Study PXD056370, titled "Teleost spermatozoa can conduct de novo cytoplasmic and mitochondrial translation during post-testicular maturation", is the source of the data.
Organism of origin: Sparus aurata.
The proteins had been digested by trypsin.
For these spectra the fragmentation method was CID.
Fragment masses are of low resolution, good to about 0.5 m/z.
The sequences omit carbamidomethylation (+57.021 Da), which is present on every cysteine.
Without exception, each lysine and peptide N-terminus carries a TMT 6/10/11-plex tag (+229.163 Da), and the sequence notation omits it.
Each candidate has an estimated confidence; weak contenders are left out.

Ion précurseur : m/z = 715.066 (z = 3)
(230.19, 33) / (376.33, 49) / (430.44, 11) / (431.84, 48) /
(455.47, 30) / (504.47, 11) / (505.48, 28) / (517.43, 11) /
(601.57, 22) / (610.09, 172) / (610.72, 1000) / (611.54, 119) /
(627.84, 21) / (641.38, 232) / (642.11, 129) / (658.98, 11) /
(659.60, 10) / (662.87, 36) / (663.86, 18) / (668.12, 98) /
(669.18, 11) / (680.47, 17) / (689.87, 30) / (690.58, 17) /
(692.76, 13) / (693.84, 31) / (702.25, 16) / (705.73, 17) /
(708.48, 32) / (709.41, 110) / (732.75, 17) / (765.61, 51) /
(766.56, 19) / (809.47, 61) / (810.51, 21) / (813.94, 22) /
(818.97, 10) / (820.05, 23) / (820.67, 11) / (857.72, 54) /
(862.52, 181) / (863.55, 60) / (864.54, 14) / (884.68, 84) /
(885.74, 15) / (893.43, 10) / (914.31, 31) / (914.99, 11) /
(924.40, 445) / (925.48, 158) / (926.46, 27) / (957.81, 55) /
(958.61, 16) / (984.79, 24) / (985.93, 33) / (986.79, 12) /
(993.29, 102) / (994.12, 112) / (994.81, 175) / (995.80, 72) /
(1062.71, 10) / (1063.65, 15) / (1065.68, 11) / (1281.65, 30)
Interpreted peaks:
mz,ion
376.33,y1 +K
505.48,y2 +E
765.61,y4 +PY
862.52,y5 +P
431.84,y5^2
610.72,y6^2 +K
668.12,y7^2 +D
813.94,y9^2 +YE
857.72,y10^2 +S
914.31,y11^2 +L
809.47,b5
924.40,b6 +D
1281.65,b7 +K
641.38,b7^2
689.87,b8^2 +P
820.05,b10^2 +PY
884.68,b11^2 +E
601.57,y6-H2O^2
709.41,p-H2O^3
766.56,y4 13C
810.51,b5 13C
863.55,y5 13C
925.48,b6 13C
First choice: SLSYEDKPPYEK (confidence 0.99)
Modified residues: only the fixed ones
Formula: C90[13C]12H158N17[15N]3O29
Bonds covered: 9 of 11
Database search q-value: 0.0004
Protein: non-specific serine/threonine protein kinase (VRK1, A0A671XG79)
Residues: 308-319
Precursor neutral mass: 2142.176 Da
Order not fixed by the main ion series: Y4-E5, P9-Y10